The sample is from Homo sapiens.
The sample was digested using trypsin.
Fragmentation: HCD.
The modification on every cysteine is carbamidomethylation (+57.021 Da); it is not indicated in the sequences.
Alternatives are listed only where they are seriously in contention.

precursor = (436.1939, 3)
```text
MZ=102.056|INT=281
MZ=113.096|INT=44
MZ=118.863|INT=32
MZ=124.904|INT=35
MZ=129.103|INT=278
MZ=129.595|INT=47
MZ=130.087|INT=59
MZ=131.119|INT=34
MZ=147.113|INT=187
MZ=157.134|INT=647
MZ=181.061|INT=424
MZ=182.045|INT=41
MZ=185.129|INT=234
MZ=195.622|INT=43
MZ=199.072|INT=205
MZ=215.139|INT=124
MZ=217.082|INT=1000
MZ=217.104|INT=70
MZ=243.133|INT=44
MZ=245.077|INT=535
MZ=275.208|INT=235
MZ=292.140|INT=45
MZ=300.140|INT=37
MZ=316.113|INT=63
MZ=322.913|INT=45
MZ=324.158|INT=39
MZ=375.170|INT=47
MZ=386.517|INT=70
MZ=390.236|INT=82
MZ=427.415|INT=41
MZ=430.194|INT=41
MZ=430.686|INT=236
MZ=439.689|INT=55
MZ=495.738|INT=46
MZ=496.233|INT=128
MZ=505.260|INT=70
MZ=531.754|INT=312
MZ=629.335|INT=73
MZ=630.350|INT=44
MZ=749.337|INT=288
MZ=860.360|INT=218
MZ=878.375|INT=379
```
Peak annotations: immonium E 102.056; y1-H2O 129.103; y2-NH3 2+ 129.595; y1-NH3 130.087; y1 147.113; int. AL-CO 157.134; int. AL 185.129; y3 2+ 195.622; int. LE-CO 215.139; a2 217.082; int. LE 243.133; b2 245.077; y2 275.208; b3 316.113; y6 2+ 375.170; y3 390.236; parent-H2O 3+ 430.194; y7-H2O 2+ 430.686; y7 2+ 439.689; y8 2+ 496.233; y4 505.260; y9 2+ 531.754; y6 749.337; y7-H2O 860.360; y7 878.375
Match: DEALEDEDN(deam)KK
Match confidence: secure, 99%
Modified residues: deamidation on N9
Calculated mass: 1305.5572 Da
Precursor error: +2.0 ppm
Bond coverage: 8 of 10
From protein: Eukaryotic translation initiation factor 2 subunit 2 (EIF2S2, P20042)
Order taken from the database: D1-E2, D6-E7